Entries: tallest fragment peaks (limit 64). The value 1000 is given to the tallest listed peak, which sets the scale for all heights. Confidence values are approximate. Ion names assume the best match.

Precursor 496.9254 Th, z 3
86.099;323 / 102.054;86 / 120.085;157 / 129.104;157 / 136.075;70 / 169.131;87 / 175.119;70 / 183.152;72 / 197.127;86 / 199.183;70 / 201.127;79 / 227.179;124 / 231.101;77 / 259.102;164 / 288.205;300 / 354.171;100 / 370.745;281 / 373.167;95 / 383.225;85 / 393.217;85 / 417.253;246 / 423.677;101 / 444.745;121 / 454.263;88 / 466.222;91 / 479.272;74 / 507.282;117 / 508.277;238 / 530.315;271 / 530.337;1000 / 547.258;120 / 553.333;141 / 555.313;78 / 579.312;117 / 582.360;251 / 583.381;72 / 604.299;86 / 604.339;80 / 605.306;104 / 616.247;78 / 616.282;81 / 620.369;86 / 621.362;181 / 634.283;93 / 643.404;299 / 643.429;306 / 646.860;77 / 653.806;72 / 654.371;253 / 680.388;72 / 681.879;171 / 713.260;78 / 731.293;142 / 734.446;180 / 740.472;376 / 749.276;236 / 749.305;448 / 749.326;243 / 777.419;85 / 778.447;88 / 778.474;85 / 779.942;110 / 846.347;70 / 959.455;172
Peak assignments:
| m/z | ion |
|---|---|
| 175.119 | y1 +R |
| 288.205 | y2 +L |
| 417.253 | y3 +E |
| 530.337 | y4 +L |
| 643.404 | y5 +L |
| 740.472 | y6 +P |
| 370.745 | y6^2+ |
| 634.283 | b6 |
| 749.305 | b7 +D |
| 846.347 | b8 +P |
| 423.677 | b8^2+ |
| 959.455 | b9 +L |
| 616.247 | b6-H2O |
| 731.293 | b7-H2O |
| 86.099 | L/I immonium |
| 102.054 | E immonium |
Likeliest peptide: DKDTSSDPLLELR [near certain]
Mods: none
Calculated monoisotopic mass: 1487.7468 Da
Error: +5.1 ppm
Explained intensity: 41%
Bond coverage: 7 of 12
From protein: WD repeat-containing protein 74 (WDR74, Q6RFH5)
Position in protein: 116-128
Organism: Homo sapiens
Order not shown by the fragments: D1-S6

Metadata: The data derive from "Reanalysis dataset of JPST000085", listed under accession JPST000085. The sample was taken from Homo sapiens. The sample: strain: 585A1 induced pluripotent stem cell line; material: cells. Enzyme: trypsin. For these measurements the instrument was TripleTOF 5600.